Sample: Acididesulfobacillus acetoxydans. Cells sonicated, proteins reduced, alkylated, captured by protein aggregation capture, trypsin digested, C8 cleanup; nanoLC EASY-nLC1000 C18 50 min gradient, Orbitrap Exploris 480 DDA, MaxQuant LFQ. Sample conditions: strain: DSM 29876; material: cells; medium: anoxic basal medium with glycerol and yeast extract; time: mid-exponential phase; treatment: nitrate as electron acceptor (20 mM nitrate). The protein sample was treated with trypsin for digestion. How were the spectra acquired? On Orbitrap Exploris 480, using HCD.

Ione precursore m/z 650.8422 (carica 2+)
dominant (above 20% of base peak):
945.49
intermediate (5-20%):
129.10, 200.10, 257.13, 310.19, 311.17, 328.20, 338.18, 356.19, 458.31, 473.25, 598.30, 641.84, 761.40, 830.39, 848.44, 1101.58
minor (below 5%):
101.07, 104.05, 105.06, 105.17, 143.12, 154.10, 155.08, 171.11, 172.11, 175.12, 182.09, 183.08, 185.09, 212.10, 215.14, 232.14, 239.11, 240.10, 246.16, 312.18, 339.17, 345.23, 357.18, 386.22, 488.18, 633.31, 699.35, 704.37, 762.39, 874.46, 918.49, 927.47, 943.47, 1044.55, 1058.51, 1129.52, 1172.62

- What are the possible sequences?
    QAGVPSGMDLLGR | 99%

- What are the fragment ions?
  175.12 y1+; 232.14 y2+; 345.23 y3+; 458.31 y4+; 761.40 y7+; 848.44 y8+; 945.49 y9+; 473.25 y9++; 1044.55 y10+; 1101.58 y11+; 1172.62 y12+; 200.10 b2+; 257.13 b3+; 356.19 b4+; 328.20 y3-NH3+; 927.47 y9-H2O+; 182.09 b2-H2O+; 183.08 b2-NH3+; 239.11 b3-H2O+; 240.10 b3-NH3+; 338.18 b4-H2O+; 101.07 a1+; 172.11 a2+; 641.84 p-H2O++; 185.09 PS internal; 488.18 PSGMD internal; 104.05 Imm-M
Looks chimeric with: GLADLMTPDGPGR, charge 2, m/z 650.33; its peaks: 171.11 b2+; 357.18 b4+; 386.22 y4+; 598.30 y6+; 699.35 y7+; 830.39 y8+; 943.47 y9+